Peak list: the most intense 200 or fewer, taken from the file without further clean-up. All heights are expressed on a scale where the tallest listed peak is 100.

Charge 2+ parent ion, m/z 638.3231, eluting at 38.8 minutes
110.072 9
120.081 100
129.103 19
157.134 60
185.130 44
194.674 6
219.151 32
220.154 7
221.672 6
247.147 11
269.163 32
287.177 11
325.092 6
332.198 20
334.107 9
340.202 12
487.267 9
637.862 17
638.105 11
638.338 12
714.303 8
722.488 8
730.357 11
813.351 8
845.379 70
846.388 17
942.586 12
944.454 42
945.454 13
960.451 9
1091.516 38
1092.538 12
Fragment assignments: 269.163 -> y2 | 340.202 -> y3 | 487.267 -> y4 | 730.357 -> y6 | 845.379 -> y7 | 944.454 -> y8 | 1091.516 -> y9 | 185.130 -> b2 | 332.198 -> b3 | 157.134 -> a2 | 219.151 -> int. FV-CO | 247.147 -> int. FV | 110.072 -> immonium H | 120.081 -> immonium F | 220.154 -> int. FV-CO isotope | 846.388 -> y7 isotope | 945.454 -> y8 isotope
Assignment: ALFVDNEFAHL
How sure: firm, 99%
Modifications: none
Formula: C60H86N14O17
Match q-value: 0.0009
Peptide ends: one end was not made by the enzyme

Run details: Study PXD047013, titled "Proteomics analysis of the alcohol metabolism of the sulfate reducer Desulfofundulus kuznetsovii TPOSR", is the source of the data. Sampled organism(s): Desulfofundulus sp. TPOSR. The sample: strain: TPOSR (DSM 110707); genome: GCF_011393055.1; material: cells; treatment: methanol (20 mM) as electron donor; time: mid-exponential phase. Proteins were cut into peptides with trypsin. Run on Orbitrap Exploris 480, fragmented with HCD.